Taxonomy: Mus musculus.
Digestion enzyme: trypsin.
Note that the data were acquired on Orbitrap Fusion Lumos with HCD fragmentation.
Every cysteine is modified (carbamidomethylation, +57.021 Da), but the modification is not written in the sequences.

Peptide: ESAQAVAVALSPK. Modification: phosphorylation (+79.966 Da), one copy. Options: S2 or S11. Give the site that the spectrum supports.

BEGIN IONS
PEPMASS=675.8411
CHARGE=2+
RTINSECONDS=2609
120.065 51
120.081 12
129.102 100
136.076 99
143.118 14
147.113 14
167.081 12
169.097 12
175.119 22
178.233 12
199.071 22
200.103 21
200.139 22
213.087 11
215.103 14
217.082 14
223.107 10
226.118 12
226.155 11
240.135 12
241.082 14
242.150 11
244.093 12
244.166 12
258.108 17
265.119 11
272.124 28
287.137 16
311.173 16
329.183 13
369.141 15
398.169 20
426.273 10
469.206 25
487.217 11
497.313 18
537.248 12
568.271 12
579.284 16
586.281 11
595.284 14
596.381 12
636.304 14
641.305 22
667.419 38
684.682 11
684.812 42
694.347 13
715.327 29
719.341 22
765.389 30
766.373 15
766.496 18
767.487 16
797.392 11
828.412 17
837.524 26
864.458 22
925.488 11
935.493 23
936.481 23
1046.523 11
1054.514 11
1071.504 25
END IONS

The modification is on S11: ESAQAVAVALS[Phospho]PK. When tested against y7 at 765.389, y8 at 864.458 and y9 at 935.493, the placement at S11 holds and the placement at S2 does not.

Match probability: 0.99
Peaks accounted for: y1-18 129.10 | y7-98 667.42 | y7 765.39 | y9-98 837.52 | b5-18 469.21 | y9 935.49 | b2-18 199.07 | y8 864.46 | b4-18 398.17 | y5-98 497.31 | y5 595.28 | y1 147.11 | b2 217.08 | y6 694.35 | y2 244.17 | b6-18 568.27 | y6-98 596.38 | int(AVA) 242.15 | y2-18 226.16 | y10-17 1046.52 | b6 586.28 | b5 487.22 | y4-98 426.27